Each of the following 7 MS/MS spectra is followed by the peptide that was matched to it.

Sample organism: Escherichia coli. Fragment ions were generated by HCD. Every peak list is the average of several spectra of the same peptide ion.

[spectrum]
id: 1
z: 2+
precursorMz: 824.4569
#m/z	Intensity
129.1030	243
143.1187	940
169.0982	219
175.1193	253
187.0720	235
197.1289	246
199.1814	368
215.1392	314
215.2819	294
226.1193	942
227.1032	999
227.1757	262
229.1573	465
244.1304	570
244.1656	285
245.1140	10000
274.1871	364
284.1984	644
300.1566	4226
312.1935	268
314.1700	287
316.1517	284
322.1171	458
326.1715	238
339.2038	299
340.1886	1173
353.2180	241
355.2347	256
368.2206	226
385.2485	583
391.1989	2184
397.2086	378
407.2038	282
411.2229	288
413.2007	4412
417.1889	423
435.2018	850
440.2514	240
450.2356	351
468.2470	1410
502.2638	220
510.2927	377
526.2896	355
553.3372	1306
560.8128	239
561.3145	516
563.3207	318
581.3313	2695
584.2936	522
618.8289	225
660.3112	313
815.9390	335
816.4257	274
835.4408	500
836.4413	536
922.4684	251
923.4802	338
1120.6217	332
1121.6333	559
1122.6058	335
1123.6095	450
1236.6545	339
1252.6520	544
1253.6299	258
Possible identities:
1. ILGIESLSPHVSGNPK (90%)
Calculated monoisotopic mass: 1646.8992 Da
Fragment assignments: 129.1030 y_1-H2O; 199.1814 a_2; 227.1757 b_2; 244.1656 y_2; 284.1984 b_3; 502.2638 y_5; 584.2936 y_6-NH3; 815.9390 precursor-NH3 2+; 835.4408 y_8; 836.4413 y_8 isotope; 922.4684 y_9; 1122.6058 y_11; 1123.6095 y_11 isotope

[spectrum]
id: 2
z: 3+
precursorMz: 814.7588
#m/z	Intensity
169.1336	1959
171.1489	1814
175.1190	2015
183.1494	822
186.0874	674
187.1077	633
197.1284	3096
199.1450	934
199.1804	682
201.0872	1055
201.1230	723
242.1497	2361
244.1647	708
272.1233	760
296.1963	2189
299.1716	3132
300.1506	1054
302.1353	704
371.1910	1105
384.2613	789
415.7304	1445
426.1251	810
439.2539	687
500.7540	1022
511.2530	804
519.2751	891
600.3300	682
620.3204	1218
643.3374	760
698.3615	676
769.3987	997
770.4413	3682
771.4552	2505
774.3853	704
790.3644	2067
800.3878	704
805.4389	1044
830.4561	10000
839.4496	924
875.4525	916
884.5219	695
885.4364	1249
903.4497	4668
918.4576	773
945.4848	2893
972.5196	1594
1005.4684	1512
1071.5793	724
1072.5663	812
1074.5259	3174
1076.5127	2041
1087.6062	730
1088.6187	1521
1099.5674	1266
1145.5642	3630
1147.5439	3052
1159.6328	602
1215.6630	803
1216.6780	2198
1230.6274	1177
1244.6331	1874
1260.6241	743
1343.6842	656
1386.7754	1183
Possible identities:
1. LLM[Oxidation]EETGIPVVVAEDPLTC[Propionamide]VAR (99%)
Calculated monoisotopic mass: 2441.2546 Da
Fragment assignments: 169.1336 int. PV-CO; 171.1489 int. VV-CO; 175.1190 y_1; 197.1284 int. PV; 199.1450 int. VV; 199.1804 a_2; 201.0872 int. AE; 296.1963 int. PVV; 300.1506 int. VAE; 415.7304 y_7 2+; 439.2539 b_4-CH4SO; 519.2751 y_4; 620.3204 y_5; 790.3644 b_7; 830.4561 y_7; 839.4496 b_8-CH4SO; 875.4525 a_8; 885.4364 b_8-H2O; 903.4497 b_8; 945.4848 y_8; 1071.5793 a_10; 1072.5663 a_10 isotope; 1074.5259 y_9; 1099.5674 b_10; 1145.5642 y_10; 1244.6331 y_11; 1343.6842 y_12

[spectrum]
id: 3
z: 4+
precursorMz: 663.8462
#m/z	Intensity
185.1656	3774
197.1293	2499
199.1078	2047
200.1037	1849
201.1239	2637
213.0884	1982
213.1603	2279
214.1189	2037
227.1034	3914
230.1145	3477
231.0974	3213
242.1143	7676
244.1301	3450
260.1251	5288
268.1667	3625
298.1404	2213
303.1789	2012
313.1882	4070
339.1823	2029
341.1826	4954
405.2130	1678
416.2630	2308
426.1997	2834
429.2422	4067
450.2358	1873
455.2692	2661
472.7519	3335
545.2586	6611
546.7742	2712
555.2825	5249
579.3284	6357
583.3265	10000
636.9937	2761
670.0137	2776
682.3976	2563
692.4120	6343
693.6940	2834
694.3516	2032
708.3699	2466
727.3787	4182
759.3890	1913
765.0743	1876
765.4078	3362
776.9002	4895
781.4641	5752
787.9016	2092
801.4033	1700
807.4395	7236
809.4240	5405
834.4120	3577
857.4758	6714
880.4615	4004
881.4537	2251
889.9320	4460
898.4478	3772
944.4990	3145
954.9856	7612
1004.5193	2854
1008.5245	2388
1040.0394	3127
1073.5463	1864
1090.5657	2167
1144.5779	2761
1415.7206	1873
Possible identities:
1. TGTVLTAVLQ[Deamidated]DHGTLAEHDIYIAGR (99%)
Calculated monoisotopic mass: 2651.3555 Da
Fragment assignments: 242.1143 b_3-H2O; 260.1251 b_3; 303.1789 y_3; 341.1826 b_4-H2O; 405.2130 int. YIAG; 416.2630 y_4; 472.7519 y_8 2+; 579.3284 y_5; 692.4120 y_6; 708.3699 y_13 2+; 765.4078 y_21 3+; 776.9002 y_14 2+; 807.4395 y_7; 834.4120 y_15 2+; 889.9320 y_16-H2O 2+; 944.4990 y_8; 1073.5463 y_9; 1144.5779 y_10

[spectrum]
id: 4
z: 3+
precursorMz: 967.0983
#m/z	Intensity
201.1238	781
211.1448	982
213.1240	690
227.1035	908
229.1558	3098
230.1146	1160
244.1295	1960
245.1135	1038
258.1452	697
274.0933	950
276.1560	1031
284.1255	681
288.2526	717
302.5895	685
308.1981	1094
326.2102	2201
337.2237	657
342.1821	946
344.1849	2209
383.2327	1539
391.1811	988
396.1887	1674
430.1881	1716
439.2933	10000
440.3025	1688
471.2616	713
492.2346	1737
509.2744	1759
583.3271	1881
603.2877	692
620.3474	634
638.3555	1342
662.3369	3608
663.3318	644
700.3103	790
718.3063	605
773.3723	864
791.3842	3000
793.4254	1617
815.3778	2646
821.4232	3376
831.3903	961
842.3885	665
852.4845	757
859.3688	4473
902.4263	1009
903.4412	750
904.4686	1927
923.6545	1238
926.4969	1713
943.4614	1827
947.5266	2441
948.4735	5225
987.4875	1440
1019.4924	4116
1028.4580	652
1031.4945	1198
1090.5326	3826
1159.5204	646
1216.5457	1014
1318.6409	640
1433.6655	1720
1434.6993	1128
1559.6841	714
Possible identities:
1. GVC[Carbamidomethyl]TLEDLAEQGID[Phospho]DLADIEGLTDEK (90%)
Calculated monoisotopic mass: 2898.2729 Da
Fragment assignments: 258.1452 y_2-H2O; 276.1560 y_2; 344.1849 int. TLE; 391.1811 y_3; 396.1887 y_7 2+; 492.2346 y_4; 662.3369 y_6; 663.3318 y_6 isotope; 773.3723 y_7-H2O; 791.3842 y_7; 842.3885 y_15 2+; 904.4686 y_8; 1019.4924 y_9; 1090.5326 y_10; 1216.5457 b_11; 1318.6409 y_12

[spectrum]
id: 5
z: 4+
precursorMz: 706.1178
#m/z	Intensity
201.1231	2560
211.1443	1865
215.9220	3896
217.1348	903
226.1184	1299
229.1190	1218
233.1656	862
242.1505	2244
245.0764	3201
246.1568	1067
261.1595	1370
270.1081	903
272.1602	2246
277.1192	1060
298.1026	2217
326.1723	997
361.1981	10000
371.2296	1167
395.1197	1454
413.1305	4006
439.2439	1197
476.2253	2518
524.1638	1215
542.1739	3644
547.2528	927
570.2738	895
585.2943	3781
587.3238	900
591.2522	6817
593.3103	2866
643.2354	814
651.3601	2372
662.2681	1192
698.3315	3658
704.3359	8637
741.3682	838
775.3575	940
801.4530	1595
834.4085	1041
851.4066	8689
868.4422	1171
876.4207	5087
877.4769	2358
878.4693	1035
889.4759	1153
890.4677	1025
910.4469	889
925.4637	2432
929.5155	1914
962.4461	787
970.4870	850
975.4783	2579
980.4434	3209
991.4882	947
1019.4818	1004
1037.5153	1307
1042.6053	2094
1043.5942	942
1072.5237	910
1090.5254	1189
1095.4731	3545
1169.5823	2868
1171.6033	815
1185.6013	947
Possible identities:
1. AGIVNWNKPLTGAASTAPFGGIGASGNHR (90%)
Calculated monoisotopic mass: 2820.4420 Da
Fragment assignments: 242.1505 b_3; 272.1602 int. LTG; 570.2738 y_5; 585.2943 y_12 2+; 698.3315 y_7; 741.3682 y_16-H2O 2+; 851.4066 y_9-NH3; 868.4422 y_9; 925.4637 y_10; 1072.5237 y_11; 1169.5823 y_12

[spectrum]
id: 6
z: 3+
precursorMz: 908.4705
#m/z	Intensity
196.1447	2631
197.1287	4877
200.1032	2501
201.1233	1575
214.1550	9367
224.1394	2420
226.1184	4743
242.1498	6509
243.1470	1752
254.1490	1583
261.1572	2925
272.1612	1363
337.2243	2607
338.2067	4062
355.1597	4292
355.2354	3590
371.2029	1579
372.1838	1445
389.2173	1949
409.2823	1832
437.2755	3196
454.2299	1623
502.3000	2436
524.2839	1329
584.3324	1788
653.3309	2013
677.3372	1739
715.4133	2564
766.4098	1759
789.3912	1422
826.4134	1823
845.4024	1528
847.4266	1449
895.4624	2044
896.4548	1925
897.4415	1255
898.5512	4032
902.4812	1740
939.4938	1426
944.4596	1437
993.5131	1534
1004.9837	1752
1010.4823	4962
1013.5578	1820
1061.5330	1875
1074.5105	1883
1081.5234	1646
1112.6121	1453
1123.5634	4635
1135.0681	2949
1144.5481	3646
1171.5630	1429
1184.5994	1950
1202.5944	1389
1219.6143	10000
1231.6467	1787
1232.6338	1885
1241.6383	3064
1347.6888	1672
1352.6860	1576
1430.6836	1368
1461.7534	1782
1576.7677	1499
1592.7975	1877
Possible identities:
1. QILVF[Deamidated]LDAMVMNKPEFMGGVIQNK (99%)
Calculated monoisotopic mass: 2722.3896 Da
Fragment assignments: 214.1550 a_2; 224.1394 b_2-H2O; 242.1498 b_2; 243.1470 y_2-H2O; 261.1572 y_2; 337.2243 b_3-H2O; 338.2067 b_3-NH3; 355.2354 b_3; 371.2029 y_3-H2O; 372.1838 y_3-NH3; 389.2173 y_3; 437.2755 b_4-NH3; 502.3000 y_4; 902.4812 precursor-H2O 3+; 939.4938 b_16 2+; 993.5131 y_9; 1061.5330 y_19 2+; 1202.5944 y_11-NH3; 1219.6143 y_11; 1232.6338 y_22-H2O 2+; 1241.6383 y_22 2+; 1347.6888 y_12; 1461.7534 y_13; 1592.7975 y_14

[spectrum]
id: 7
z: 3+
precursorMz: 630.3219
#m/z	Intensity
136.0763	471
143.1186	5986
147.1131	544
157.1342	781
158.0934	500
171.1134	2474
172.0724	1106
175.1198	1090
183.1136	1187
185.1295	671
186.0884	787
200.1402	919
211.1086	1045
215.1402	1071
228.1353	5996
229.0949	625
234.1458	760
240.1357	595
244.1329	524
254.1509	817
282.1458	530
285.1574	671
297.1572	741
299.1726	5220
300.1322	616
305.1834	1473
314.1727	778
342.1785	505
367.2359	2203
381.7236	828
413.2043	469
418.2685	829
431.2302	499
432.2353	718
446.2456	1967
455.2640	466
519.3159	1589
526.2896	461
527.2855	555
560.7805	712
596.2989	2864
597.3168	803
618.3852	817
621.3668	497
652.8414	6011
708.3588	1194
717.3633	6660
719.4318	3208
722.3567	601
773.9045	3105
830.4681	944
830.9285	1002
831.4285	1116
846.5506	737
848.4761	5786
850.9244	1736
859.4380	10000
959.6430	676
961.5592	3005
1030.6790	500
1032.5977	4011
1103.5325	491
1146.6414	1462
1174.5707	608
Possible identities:
1. AVGN[Deamidated]LELANDEVRFNAR (99%)
Calculated monoisotopic mass: 1887.9439 Da
Fragment assignments: 143.1186 a_2; 157.1342 int. LA-CO; 158.0934 y_1-NH3; 171.1134 b_2; 175.1198 y_1; 185.1295 int. LA; 186.0884 int. AN; 200.1402 a_3; 228.1353 b_3; 299.1726 int. LAN; 314.1727 int. ELA; 381.7236 y_6 2+; 446.2456 y_7 2+; 560.7805 y_9 2+; 596.2989 y_10 2+; 652.8414 y_11 2+; 708.3588 y_12-H2O 2+; 717.3633 y_12 2+; 773.9045 y_13 2+; 850.9244 y_15-H2O 2+; 1103.5325 y_9-NH3; 1174.5707 y_10-NH3